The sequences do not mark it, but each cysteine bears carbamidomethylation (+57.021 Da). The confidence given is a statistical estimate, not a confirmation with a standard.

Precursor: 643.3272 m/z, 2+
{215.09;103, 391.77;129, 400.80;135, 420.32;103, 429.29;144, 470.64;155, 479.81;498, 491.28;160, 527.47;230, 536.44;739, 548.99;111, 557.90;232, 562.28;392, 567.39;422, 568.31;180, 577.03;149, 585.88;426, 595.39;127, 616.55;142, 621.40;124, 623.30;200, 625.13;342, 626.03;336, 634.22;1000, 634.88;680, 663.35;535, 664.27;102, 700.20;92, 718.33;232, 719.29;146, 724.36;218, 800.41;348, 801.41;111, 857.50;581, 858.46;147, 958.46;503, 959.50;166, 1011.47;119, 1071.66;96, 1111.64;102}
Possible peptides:
1) DVLTGHTATNTR, 99%
Calculated mass: 1284.6422 Da; Intensity explained: 67%; Backbone bonds with an ion: 9 of 11; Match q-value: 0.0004; Species: Escherichia coli; Order not fixed by the main ion series: T9-T11
Identified fragments:
mz,ion
634.22,precursor-H2O²⁺
536.44,y10²⁺
857.50,y8
663.35,y6
958.46,y9
479.81,y9²⁺
585.88,y11²⁺
562.28,y5
800.41,y7
527.47,y10-H2O²⁺
724.36,b7
623.30,b6
959.50,y9 13C
491.28,y4
858.46,y8 13C
429.29,b4
400.80,y7²⁺
391.77,y7-H2O²⁺
801.41,y7 13C
215.09,b2
420.32,y8-H2O²⁺
1111.64,b11
664.27,y6 13C
1071.66,y10

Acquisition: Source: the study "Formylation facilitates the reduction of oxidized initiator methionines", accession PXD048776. Origin (species): Escherichia coli. Sample details: method: C18 nanoLC, Orbitrap Fusion Lumos, positive mode, DDA CID. The protease here was trypsin. The spectra were recorded with CID fragmentation. Fragment m/z values are accurate only to about 0.5.